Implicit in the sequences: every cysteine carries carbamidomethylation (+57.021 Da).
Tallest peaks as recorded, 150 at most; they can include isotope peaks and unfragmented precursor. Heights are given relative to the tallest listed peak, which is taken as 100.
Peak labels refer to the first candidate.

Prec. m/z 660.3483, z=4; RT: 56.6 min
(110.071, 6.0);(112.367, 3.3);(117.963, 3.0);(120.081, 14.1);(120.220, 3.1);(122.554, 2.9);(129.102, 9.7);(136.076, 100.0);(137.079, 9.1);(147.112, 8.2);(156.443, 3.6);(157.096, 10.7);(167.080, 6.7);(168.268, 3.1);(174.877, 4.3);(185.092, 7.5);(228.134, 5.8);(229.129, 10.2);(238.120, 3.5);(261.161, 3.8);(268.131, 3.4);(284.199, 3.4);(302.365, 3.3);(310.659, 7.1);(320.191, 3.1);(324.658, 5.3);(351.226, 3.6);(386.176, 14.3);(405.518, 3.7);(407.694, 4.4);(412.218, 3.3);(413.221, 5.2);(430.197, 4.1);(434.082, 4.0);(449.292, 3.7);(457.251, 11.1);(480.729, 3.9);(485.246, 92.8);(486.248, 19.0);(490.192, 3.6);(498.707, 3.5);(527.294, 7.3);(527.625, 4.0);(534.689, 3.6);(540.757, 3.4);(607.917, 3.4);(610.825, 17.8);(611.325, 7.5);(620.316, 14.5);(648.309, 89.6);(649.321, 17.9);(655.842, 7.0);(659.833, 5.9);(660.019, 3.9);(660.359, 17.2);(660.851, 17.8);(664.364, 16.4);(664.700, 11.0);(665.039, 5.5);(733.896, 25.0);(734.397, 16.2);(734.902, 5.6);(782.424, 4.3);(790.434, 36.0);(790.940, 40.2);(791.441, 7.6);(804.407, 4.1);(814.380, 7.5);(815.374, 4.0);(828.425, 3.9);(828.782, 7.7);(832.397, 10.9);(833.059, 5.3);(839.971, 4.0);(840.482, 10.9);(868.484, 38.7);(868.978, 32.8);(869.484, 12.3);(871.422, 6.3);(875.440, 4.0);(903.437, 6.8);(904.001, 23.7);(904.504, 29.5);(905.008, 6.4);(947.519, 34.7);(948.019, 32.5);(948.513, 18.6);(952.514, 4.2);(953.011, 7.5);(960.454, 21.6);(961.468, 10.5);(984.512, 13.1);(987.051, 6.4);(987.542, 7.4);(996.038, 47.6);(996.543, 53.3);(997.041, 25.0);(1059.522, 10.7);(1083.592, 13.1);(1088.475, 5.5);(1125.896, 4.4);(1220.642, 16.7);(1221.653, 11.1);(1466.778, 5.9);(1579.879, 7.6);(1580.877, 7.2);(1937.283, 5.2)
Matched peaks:
mz,ion
147.112,y1
457.251,y3
229.129,y3^2
871.422,y6
984.512,y7
1083.592,y8
1220.642,y9
610.825,y9^2
1466.778,y11
733.896,y11^2
1579.879,y12
790.434,y12^2
527.294,y12^3
839.971,y13^2
868.484,y14^2
904.001,y15^2
947.519,y16^2
996.038,y17^2
664.364,y17^3
386.176,b3
485.246,b4
648.309,b5
324.658,b5^2
832.397,b7
903.437,b8
960.454,b9
480.729,b9^2
1059.522,b10
129.102,y1-H2O
987.051,y17-H2O^2
814.380,b7-H2O
815.374,b7-NH3
407.694,b7-H2O^2
620.316,a5
875.440,a8
655.842,p-H2O^4
157.096,internal GV
167.080,internal PS-H2O
185.092,internal PS
228.134,internal AGV
261.161,internal LF
412.218,internal PSAGV
110.071,immonium H
120.081,immonium F
136.076,immonium Y
137.079,immonium Y 13C
486.248,b4 13C
527.625,y12^3 13C
611.325,y9^2 13C
664.700,y17^3 13C
665.039,y17^3 13C2
734.397,y11^2 13C
734.902,y11^2 13C2
790.940,y12^2 13C
791.441,y12^2 13C2
868.978,y14^2 13C
869.484,y14^2 13C2
904.504,y15^2 13C
905.008,y15^2 13C2
948.019,y16^2 13C
948.513,y16^2 13C2
996.543,y17^2 13C
997.041,y17^2 13C2
1221.653,y9 13C
1580.877,y12 13C
Assignment: DRNVYPSAGVLFVHVLEREYFK
How sure: 99%
Backbone bonds with an ion: 15 of 21; Taxon: Homo sapiens; Residues the ladder does not order: D1-N3, F12-V13, E17-E19, Y20-F21

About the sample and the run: Sample source (organism): Homo sapiens. Method used for fragmentation: HCD.